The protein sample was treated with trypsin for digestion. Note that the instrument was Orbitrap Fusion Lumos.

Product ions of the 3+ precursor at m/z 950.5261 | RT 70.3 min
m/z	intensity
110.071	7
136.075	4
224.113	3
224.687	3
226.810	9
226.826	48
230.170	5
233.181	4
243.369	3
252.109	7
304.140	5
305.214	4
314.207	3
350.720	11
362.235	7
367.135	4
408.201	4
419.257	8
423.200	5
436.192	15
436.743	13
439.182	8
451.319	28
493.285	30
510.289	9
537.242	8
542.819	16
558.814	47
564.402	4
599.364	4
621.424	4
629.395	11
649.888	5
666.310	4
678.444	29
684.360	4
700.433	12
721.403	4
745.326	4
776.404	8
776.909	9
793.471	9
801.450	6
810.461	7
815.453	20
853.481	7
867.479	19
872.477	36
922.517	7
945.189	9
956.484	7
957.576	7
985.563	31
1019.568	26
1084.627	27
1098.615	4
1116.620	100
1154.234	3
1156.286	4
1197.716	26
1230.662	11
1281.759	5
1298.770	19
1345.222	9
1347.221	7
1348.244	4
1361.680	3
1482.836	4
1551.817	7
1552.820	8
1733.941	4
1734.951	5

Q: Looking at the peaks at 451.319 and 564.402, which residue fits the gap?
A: Observed 113.083, residue mass 113.084, matched to leucine or isoleucine (L/I).

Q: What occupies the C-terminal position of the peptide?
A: Residue: lysine (K).

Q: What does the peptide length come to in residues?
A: The peptide has 23 residues.

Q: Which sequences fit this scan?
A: (+304.21)-GGPLADGIVITPSHNPPEDGGIK(+304.21) (99%)

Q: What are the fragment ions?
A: 451.319 y1, 564.402 y2, 621.424 y3, 678.444 y4, 793.471 y5, 922.517 y6, 1019.568 y7, 510.289 y7++, 1116.620 y8, 558.814 y8++, 1230.662 y9, 684.360 y10++, 1551.817 y12, 776.404 y12++, 362.235 b1, 419.257 b2, 629.395 b4, 700.433 b5, 815.453 b6, 872.477 b7, 985.563 b8, 1084.627 b9, 1197.716 b10, 1298.770 b11, 1482.836 b13, 810.461 b14++, 1733.941 b15, 867.479 b15++, 1098.615 y8-H2O, 801.450 b14-H2O++, 224.113 HN-CO internal, 252.109 HN internal, 314.207 VIT internal, 423.200 TPSH internal, 436.192 PSHN internal, 439.182 PPED internal, 110.071 immonium H, 305.214 cleaved tag, 776.909 y12++ M+1, 1552.820 y12 M+1, 1734.951 b15 M+1

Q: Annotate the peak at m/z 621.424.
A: Peak at m/z 621.424, assigned y3: the last 3 residues (GIK), charge 1+.

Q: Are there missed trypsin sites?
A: Missed sites: 0.

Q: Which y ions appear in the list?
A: y1, y2, y3, y4, y5, y6, y7, y8, y9, y10 and y12.

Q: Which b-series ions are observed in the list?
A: b1, b2, b4, b5, b6, b7, b8, b9, b10, b11, b13, b14 and b15.